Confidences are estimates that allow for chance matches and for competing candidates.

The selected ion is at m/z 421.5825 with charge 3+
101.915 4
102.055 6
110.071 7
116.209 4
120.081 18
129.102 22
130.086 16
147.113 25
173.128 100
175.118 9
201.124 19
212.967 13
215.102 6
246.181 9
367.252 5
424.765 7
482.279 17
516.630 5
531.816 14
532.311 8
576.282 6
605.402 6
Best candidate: SLVDDKLVFVK, confident, 99%
Mass error: -2.0 ppm; Backbone bonds with an ion: 7 of 10; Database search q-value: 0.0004; Order not shown by the fragments: S1-L2, L7-F9
Interpreted peaks: 173.128 (a2), 147.113 (y1), 129.102 (y1-H2O), 201.124 (b2), 120.081 (immonium F), 482.279 (y8++), 130.086 (y1-NH3), 531.816 (y9++), 246.181 (y2), 424.765 (y7++), 605.402 (y5), 215.102 (internal VD), 367.252 (y6++)

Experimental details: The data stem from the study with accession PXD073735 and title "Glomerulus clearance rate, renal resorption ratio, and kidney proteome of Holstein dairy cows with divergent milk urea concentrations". The sample under study is from Bos taurus. Sample conditions: strain: German Holstein; material: kidney cortex and medulla; medium: total mixed ration, 15% crude protein. Proteins were cut into peptides with trypsin. The experiment used Q Exactive HF as its mass spectrometer.